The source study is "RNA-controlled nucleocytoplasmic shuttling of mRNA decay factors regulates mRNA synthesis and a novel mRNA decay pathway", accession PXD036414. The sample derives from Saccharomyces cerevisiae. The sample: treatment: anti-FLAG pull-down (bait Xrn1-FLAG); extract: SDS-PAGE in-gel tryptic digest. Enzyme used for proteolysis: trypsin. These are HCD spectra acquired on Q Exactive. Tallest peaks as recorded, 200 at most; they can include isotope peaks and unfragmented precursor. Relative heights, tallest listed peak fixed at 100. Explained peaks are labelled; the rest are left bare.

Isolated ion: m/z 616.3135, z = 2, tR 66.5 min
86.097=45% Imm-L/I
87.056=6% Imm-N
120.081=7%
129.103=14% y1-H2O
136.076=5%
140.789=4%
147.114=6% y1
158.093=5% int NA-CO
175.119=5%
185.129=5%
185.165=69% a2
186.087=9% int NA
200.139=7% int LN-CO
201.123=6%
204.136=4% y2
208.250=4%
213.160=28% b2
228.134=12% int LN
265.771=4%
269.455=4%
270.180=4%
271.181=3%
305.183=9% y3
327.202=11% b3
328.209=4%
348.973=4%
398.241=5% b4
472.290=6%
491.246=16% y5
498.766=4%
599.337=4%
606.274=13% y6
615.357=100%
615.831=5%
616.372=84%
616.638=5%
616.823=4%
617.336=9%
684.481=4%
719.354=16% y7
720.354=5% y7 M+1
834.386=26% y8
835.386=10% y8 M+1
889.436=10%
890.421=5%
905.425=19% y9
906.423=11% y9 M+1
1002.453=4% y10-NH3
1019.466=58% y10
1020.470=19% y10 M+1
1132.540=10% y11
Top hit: VLNADLDGETGK
Match probability: 0.99
Mods: none; Monoisotopic mass: 1230.6092 Da; Bonds covered: 10 of 11; Source protein: eIF-2-alpha kinase activator GCN1 (GCN1, P33892); Species: Saccharomyces cerevisiae; Measured neutral mass: 1230.612 Da; Stretches of unproven order: G8-E9